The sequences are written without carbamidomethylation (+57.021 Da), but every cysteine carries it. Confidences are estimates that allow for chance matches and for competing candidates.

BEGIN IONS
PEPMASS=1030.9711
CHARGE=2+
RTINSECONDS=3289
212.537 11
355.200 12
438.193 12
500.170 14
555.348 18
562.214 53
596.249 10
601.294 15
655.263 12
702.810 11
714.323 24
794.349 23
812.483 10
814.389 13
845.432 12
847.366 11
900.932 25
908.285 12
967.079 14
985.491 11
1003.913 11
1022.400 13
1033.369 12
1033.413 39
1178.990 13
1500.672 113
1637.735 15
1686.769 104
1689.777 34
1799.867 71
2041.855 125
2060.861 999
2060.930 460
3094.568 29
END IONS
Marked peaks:
601.294 y5+
714.323 b7+
1686.769 y16+
1799.867 y17+
2060.930 prec+
Peptide: TCLPGNAVGLTCSEPDDVR (60%) / anything else (40%)

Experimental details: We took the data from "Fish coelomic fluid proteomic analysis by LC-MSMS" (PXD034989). Digest: trypsin. Measured on timsTOF Pro.